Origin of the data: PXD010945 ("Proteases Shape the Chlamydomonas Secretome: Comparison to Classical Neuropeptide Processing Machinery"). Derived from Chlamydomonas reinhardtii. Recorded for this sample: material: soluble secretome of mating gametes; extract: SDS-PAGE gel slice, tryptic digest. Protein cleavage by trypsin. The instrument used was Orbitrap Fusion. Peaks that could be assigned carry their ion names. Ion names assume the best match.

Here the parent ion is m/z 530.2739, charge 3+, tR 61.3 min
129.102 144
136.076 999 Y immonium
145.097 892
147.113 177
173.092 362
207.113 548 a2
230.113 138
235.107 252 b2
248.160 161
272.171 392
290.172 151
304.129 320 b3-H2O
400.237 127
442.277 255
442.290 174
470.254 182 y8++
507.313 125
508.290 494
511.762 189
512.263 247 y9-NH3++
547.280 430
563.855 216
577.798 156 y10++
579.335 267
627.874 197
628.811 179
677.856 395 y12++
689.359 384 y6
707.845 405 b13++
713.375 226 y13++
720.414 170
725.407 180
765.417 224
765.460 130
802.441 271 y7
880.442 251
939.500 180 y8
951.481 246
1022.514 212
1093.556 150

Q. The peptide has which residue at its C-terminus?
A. Residue: arginine (R).

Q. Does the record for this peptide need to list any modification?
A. No modifications to list.

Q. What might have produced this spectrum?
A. YASINTHLGIEQSR
Posterior probability: 0.99

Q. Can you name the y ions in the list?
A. y6, y7, y8, y10, y12 and y13.

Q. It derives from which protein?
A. non-specific serine/threonine protein kinase (CHLRE_12g549750v5, A8IYG8), residues 181 to 194 (not unique: other genes encoding it, 1).

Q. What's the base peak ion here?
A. What appears at m/z 136.076 is Y immonium, namely the immonium ion of tyrosine.

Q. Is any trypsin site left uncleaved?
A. None present.